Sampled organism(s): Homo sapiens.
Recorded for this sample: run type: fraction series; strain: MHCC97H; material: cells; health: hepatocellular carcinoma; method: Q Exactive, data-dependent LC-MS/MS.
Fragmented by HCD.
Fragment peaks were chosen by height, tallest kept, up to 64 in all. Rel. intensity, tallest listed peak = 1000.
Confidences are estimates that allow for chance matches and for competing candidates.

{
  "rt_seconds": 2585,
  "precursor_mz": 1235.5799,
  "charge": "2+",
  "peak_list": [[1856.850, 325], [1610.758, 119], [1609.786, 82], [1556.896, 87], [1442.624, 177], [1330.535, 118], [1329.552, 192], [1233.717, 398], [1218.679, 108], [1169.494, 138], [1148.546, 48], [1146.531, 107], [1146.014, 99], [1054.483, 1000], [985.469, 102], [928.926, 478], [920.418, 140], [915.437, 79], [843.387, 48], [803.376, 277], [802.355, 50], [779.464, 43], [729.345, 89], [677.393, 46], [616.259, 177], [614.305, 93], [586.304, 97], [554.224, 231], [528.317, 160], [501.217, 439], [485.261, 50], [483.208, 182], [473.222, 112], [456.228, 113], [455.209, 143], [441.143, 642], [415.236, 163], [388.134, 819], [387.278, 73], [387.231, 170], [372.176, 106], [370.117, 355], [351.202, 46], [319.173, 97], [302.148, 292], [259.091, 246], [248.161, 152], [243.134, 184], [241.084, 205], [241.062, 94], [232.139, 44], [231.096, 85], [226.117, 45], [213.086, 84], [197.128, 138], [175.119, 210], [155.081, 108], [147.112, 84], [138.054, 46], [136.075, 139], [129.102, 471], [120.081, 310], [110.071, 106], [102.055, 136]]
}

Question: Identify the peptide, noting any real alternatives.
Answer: EEEILPGFILC[+57.0215]DPNNLC[+57.0215]HSGR (99%)

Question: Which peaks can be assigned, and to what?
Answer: {"y1": 175.119, "y2": 232.139, "y3": 319.173, "y4": 456.228, "y5": 616.259, "y6": 729.345, "y7": 843.387, "y9": 1054.483, "y10": 1169.494, "y11": 1329.552, "y12": 1442.624, "y16": 1856.850, "y16^2": 928.926, "y17^2": 985.469, "b2": 259.091, "b3": 388.134, "b4": 501.217, "b5": 614.305, "b8": 915.437, "y3-17": 302.148, "y16-17^2": 920.418, "b2-18": 241.084, "b4-18": 483.208, "b14-17": 1610.758, "a1": 102.055, "a2": 231.096, "a4": 473.222, "a5": 586.304, "internal-PG": 155.081, "internal-DP": 213.086, "internal-EI": 243.134, "internal-EEI": 372.176, "internal-LPGF": 415.236, "internal-EEIL": 485.261, "internal-PGFIL": 528.317, "immonium H": 110.071, "immonium F": 120.081}

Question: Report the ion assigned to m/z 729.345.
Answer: For m/z 729.345, the assignment is y6: the last 6 residues (LCHSGR), charge 1+.

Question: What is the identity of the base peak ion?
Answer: It is y9 at m/z 1054.483: the last 9 residues (PNNLCHSGR), charge 1+.

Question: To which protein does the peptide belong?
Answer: Eukaryotic peptide chain release factor GTP-binding subunit ERF3A (GSPT1, P15170), residues 371 to 391.

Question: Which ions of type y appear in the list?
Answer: y1, y2, y3, y4, y5, y6, y7, y9, y10, y11, y12, y16 and y17.